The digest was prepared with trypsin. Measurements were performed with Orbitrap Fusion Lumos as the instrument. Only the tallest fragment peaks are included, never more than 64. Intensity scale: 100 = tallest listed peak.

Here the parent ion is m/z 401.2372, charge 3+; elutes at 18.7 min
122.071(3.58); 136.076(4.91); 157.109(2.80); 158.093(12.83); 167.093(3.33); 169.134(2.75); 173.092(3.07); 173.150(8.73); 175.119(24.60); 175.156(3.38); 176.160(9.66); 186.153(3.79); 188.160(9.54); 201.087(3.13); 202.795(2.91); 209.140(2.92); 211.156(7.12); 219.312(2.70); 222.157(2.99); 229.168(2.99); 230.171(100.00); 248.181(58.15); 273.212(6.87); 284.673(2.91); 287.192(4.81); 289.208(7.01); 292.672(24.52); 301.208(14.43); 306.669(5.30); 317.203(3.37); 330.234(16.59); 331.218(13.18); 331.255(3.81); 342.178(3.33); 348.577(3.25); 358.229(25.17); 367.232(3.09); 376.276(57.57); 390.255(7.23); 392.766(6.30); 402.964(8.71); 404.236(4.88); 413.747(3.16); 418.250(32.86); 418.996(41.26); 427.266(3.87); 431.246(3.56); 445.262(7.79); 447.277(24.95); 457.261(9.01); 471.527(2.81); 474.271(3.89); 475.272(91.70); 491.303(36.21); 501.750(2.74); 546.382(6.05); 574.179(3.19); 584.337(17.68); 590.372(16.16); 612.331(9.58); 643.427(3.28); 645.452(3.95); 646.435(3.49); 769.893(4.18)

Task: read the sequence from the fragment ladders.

For precursor m/z 401.2372 and charge 3+: neutral mass 1200.690 Da.

y ions, from the C-terminus, starting at water plus a proton (19.018):
y1 376.276: +357.258 = K(+229.16)
y2 491.303: +115.027 = D
y3 590.372: +99.069 = V
Step from the last y ion to MH+: 611.33 = unidentified residues

b ladder as read from the N-terminus, with a proton (1.007) as the base:
b1 331.218: +330.211 = T with the terminal +229.16
b2 418.250: +87.032 = S
b3 475.272: +57.022 = G
b4 612.331: +137.059 = H
Remainder from the last b ion to MH+ minus water: 571.36 = unidentified residues

Matched peptide: (tmt)-TSGHVDK(tmt). Calculated mass: 1200.687 Da.

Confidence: firm
Marked peaks: 230.171 -> whole tag; 306.669 -> b4^2+; 331.218 -> b1; 376.276 -> y1; 390.255 -> a2; 418.250 -> b2; 447.277 -> a3; 457.261 -> b3-18; 475.272 -> b3; 491.303 -> y2; 584.337 -> a4; 590.372 -> y3; 612.331 -> b4